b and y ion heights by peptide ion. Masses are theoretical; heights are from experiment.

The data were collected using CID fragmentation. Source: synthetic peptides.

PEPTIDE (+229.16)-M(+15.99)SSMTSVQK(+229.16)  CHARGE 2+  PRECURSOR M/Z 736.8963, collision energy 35
376.276 50 y1
504.334 100 y2
682.310 50 b4
690.435 100 y4
791.482 50 y5
1096.587 50 y8
1097.517 50 b8

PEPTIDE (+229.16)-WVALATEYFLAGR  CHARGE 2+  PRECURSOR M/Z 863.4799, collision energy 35
303.178 1 y3
416.262 66 y4
514.264 6 y9++
515.318 50 b2
563.330 6 y5
586.355 66 b3
699.439 48 b4
726.393 44 y6
770.476 33 b5
871.524 11 b6
956.484 40 y8
1000.567 35 b7
1027.521 66 y9
1140.605 48 y10
1163.630 18 b8
1211.642 100 y11
1310.698 89 b9
1423.782 6 b10
1494.819 3 b11
1551.841 5 b12

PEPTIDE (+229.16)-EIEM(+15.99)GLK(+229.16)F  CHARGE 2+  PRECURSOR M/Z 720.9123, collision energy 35
359.213 31 b1
472.297 20 b2
523.344 20 y2
541.810 1 y7++
601.339 38 b3
636.428 6 y3
638.373 100 b7++
693.450 25 y4
748.375 7 b4
805.396 4 b5
840.485 14 y5
918.480 10 b6
969.528 13 y6
1082.612 14 y7

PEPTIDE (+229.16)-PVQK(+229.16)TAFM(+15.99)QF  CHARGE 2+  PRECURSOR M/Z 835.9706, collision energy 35
294.145 2 y2
426.291 12 b2
441.180 6 y3
506.831 15 b5++
542.350 24 b6++
554.350 11 b3
588.249 6 y4
615.884 73 b7++
623.329 1 y8++
659.286 8 y5
672.863 2 y9++
689.402 49 b8++
753.431 100 b9++
760.333 6 y6
911.608 15 b4
1012.656 8 b5
1083.693 17 b6
1117.591 10 y7
1230.761 19 b7
1245.650 10 y8
1344.718 2 y9
1377.797 12 b8

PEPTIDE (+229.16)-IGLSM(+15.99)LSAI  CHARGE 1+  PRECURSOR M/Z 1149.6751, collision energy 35
343.254 5 b1
400.276 9 b2
513.360 29 b3
600.392 31 b4
637.323 2 y6
747.427 30 b5
807.428 5 y8
860.511 54 b6
947.543 69 b7
1018.580 100 b8

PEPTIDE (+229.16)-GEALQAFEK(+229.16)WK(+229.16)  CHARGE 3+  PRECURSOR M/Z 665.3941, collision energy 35
287.192 1 b1
376.276 8 y1
416.234 7 b2
460.310 17 y3++
487.271 7 b3
524.831 5 y4++
562.355 13 y2
598.366 8 y5++
600.355 8 b4
633.884 25 y6++
697.913 5 y7++
716.914 16 b9++
728.414 8 b5
754.456 5 y8++
789.974 12 y9++
799.451 8 b6
809.953 8 b10++
854.495 3 y10++
919.613 100 y3
946.520 3 b7
1048.656 2 y4
1075.562 7 b8
1195.724 2 y5
1266.761 1 y6

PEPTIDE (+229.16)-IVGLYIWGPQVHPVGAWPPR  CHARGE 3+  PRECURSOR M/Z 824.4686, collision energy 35
343.254 19 b1
369.224 11 y3
440.245 2 y8++
442.323 4 b2
499.344 9 b3
508.775 9 y9++
555.304 4 y4
558.309 21 y10++
612.428 17 b4
622.338 4 y11++
626.341 6 y5
670.865 23 y12++
683.362 11 y6
699.375 11 y13++
775.492 32 b5
782.431 17 y7
792.415 77 y14++
796.961 100 b12++
845.488 4 b13++
848.957 6 y15++
879.484 57 y8
888.576 30 b6
895.022 13 b14++
930.489 4 y16++
959.051 4 b16++
987.031 4 y17++
1015.542 4 y18++
1016.542 23 y9
1052.091 21 b17++
1065.076 38 y19++
1074.655 13 b7
1100.617 9 b18++
1115.611 13 y10
1131.676 15 b8
1149.143 87 b19++
1340.722 2 y12
1356.788 4 b10
1455.856 4 b11

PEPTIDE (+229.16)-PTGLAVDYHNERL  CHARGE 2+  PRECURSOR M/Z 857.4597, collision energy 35
288.203 4 y2
327.223 1 b1
417.246 2 y3
428.271 6 b2
473.723 3 y7++
485.292 8 b3
531.289 4 y4
592.319 3 b9++
598.376 12 b4
615.317 2 y10++
649.341 4 b10++
668.347 6 y5
669.413 17 b5
694.352 3 y12++
713.862 4 b11++
768.482 12 b6
791.912 45 b12++
831.411 100 y6
883.509 85 b7
946.438 9 y7
1045.506 6 y8
1046.572 10 b8
1116.543 10 y9
1183.631 4 b9
1229.627 3 y10
1286.649 6 y11
1297.674 2 b10
1387.696 3 y12
1426.716 4 b11

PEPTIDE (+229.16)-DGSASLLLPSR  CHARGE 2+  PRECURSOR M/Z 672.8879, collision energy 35
345.197 29 b1
359.204 25 y3
402.219 6 b2
472.288 16 y4
489.251 13 b3
560.288 12 b4
585.372 14 y5
647.320 20 b5
698.456 9 y6
760.404 50 b6
785.488 16 y7
856.525 18 y8
873.488 100 b7
943.557 9 y9
986.572 86 b8
1000.579 56 y10
1083.625 1 b9
1170.657 10 b10

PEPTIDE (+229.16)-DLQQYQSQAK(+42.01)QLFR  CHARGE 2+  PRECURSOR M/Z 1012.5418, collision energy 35
322.187 12 y2
345.197 73 b1
435.271 16 y3
458.281 51 b2
563.330 26 y4
586.340 100 b3
714.398 94 b4
731.380 2 b10++
733.436 28 y5
804.473 38 y6
851.952 8 b12++
877.462 60 b5
932.531 30 y7
1005.520 91 b6
1019.563 50 y8
1092.552 24 b7
1147.622 46 y9
1220.611 24 b8
1291.648 25 b9
1310.685 65 y10
1438.744 38 y11
1461.754 16 b10
1566.802 16 y12
1589.812 7 b11
1679.886 11 y13
1702.896 2 b12
1849.965 7 b13

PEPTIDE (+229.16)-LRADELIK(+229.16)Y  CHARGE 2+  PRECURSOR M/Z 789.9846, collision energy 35
343.254 4 b1
407.735 3 b5++
499.355 9 b2
520.819 2 b7++
539.339 25 y2
540.811 5 y7++
570.393 2 b3
618.861 5 y8++
652.423 7 y3
685.419 100 b4
699.448 98 b8++
765.507 23 y4
814.462 14 b5
894.550 62 y5
927.546 6 b6
1009.577 6 y6
1040.630 16 b7
1080.614 14 y7
1236.715 1 y8

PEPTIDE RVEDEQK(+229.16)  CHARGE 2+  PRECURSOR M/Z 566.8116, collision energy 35
256.177 2 b2
315.148 1 b5++
374.706 1 y4++
376.276 21 y1
379.177 2 b6++
385.219 13 b3
439.227 3 y5++
488.761 15 y6++
500.246 100 b4
504.334 31 y2
629.289 17 b5
633.377 95 y3
748.404 16 y4
757.348 8 b6
877.446 7 y5
976.515 24 y6

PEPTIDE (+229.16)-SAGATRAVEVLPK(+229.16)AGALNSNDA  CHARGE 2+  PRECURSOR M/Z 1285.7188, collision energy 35
773.447 3 b6
844.484 1 b7
870.033 10 b13++
905.551 9 b14++
934.062 5 b15++
943.552 3 b8
969.580 12 b16++
1026.123 8 b17++
1072.595 18 b9
1083.144 11 b18++
1092.103 1 y20++
1126.660 3 b19++
1127.621 2 y21++
1171.663 15 b10
1183.681 10 b20++
1189.637 3 y10
1241.195 100 b21++
1284.747 2 b11
1286.690 2 y11
1381.800 1 b12
1399.774 7 y12
1498.843 4 y13
1627.885 2 y14
1739.058 3 b13
1810.095 2 b14